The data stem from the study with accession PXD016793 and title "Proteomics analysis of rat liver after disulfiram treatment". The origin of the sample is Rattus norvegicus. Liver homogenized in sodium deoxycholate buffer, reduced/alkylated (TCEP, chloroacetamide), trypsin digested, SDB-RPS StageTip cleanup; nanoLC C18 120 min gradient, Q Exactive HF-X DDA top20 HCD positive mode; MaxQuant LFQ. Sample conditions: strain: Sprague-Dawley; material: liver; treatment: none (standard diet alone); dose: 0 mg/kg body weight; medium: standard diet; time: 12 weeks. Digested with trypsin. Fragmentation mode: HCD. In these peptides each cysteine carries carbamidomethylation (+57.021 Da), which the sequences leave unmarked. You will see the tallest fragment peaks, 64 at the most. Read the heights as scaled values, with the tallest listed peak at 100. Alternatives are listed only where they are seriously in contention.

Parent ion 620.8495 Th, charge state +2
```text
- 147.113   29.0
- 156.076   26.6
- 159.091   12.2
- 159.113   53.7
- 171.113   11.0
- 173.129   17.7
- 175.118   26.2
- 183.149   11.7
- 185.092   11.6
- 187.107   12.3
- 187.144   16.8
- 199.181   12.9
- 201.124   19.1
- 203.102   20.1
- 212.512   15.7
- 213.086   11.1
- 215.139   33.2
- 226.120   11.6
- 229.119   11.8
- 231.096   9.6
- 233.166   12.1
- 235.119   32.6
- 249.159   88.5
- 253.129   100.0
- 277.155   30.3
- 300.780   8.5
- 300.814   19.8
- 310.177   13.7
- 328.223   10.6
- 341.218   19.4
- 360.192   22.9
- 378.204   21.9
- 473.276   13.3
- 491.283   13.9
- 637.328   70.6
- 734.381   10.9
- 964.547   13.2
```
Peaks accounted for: 253.129 y2, 249.159 a2, 637.328 y6, 215.139 IT internal, 235.119 y2-H2O, 277.155 b2, 156.076 y1, 360.192 b3-H2O, 378.204 b3, 201.124 SL internal, 173.129 SL-CO internal, 187.144 IT-CO internal, 491.283 b4, 473.276 b4-H2O, 964.547 y9, 185.092 PS internal, 328.223 ITL internal
Suggested sequence: YITLLPSSLPH, probability 99%
Mods: none
Chemical formula: C59H93N13O16
Monoisotopic mass: 1239.6863 Da
Error: -1.5 ppm
Bonds covered: 6 of 10
Precursor neutral mass: 1239.684 Da
Specificity: one end was not made by the enzyme
Order taken from the database: Y1-I2, P6-L9